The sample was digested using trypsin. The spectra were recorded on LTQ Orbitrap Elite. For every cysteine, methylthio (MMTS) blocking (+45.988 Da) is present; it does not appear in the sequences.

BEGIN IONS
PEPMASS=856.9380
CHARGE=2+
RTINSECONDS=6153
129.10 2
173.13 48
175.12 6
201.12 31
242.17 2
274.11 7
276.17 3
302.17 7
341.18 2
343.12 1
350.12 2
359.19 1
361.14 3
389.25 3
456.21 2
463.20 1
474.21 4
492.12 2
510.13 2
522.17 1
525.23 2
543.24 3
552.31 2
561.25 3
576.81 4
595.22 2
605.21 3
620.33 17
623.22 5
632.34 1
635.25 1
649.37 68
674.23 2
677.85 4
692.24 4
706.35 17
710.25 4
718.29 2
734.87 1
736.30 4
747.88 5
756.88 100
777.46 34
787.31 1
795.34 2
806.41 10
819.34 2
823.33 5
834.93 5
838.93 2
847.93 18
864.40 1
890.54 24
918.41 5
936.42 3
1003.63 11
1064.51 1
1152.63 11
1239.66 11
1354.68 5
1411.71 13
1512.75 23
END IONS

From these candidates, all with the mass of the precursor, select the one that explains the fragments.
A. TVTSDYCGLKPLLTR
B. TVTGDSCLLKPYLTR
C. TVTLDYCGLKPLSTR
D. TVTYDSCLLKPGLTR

B, that is, TVTGDSCLLKPYLTR.

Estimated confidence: 0.99
Peak identities:
y13^2: 756.88
y5: 649.37
a2: 173.13
y6: 777.46
b2: 201.12
y7: 890.54
y13: 1512.75
precursor-H2O^2: 847.93
y10^2: 620.33
y12: 1411.71
y10: 1239.66
y8: 1003.63
y9: 1152.63
y14^2: 806.41
b3: 302.17
TGD internal: 274.11
y1: 175.12
b8: 823.33
y11: 1354.68
y13-H2O^2: 747.88
b9-H2O: 918.41
y11^2: 677.85
b7-H2O: 692.24
b7: 710.25
y9^2: 576.81
y2: 276.17
b6-H2O: 543.24
TGDS internal: 361.14
b9: 936.42
y3: 389.25
b6: 561.25
SCL internal: 350.12
a8: 795.34
y4: 552.31
b4-H2O: 341.18
b5-H2O: 456.21
y5-NH3: 632.34
b10: 1064.51
b4: 359.19
SCLL internal: 463.20